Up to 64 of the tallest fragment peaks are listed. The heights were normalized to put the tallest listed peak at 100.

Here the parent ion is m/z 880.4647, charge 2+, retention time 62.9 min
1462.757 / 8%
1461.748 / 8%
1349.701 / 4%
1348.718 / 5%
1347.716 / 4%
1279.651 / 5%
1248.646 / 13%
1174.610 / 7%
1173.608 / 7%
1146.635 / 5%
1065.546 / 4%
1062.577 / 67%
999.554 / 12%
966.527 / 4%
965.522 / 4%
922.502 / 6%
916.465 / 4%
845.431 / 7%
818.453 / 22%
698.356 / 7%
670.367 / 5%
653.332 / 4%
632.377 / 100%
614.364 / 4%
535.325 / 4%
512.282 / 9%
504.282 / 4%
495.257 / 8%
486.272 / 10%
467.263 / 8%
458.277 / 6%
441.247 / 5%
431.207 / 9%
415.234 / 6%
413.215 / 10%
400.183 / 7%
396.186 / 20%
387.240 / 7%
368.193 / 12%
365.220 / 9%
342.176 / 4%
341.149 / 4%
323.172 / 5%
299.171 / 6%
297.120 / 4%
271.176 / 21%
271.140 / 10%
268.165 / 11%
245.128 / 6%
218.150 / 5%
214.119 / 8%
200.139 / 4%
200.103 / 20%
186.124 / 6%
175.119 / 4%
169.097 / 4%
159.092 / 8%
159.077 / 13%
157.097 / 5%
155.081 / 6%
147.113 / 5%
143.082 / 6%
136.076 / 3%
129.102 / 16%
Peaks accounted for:
* 147.113 = y1 +K
* 218.150 = y2 +A
* 365.220 = y3 +F
* 535.325 = y5 +GL
* 632.377 = y6 +P
* 818.453 = y7 +W
* 965.522 = y8 +F
* 1062.577 = y9 +P
* 1248.646 = y10 +E(+57.02)
* 1347.716 = y11 +V
* 1461.748 = y12 +N
* 143.082 = b2 +AA
* 200.103 = b3 +G
* 299.171 = b4 +V
* 413.215 = b5 +N
* 512.282 = b6 +V
* 698.356 = b7 +E(+57.02)
* 129.102 = y1-18
* 200.139 = y2-18
* 396.186 = b5-17
* 495.257 = b6-17
* 271.176 = a4
* 155.081 = PG internal
* 157.097 = GV internal
* 186.124 = VN-28 internal
* 214.119 = VN internal
* 245.128 = PF internal
* 268.165 = PGL internal
* 271.140 = GVN internal
* 342.176 = AGVN internal
* 400.183 = NVE(+57.02) internal
* 415.234 = PGLF internal
* 431.207 = PFW internal
* 486.272 = PGLFA internal
* 159.092 = W immonium
* 966.527 = y8 isotope
* 1348.718 = y11 isotope
* 1462.757 = y12 isotope
Peptide matches:
- AAGVNVE(+57.02)PFWPGLFAK (0.90)
Modified residues: carbamidomethylation on E7
Formula: C85H122N20O21
Error: +3.1 ppm
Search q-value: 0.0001
From protein: Large ribosomal subunit protein P1 (RPLP1, P05386)
Species: Homo sapiens

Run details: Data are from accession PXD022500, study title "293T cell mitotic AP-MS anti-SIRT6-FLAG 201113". Source organism: Homo sapiens. Sample conditions: strain: HEK293T; material: cells; treatment: paclitaxel (mitotic arrest); time: mitosis; medium: DMEM with 10% fetal bovine serum; extract: anti-FLAG immunoprecipitation, in-gel digest. For digestion, trypsin was used. Spectra were acquired by HCD fragmentation; the instrument was Q Exactive HF.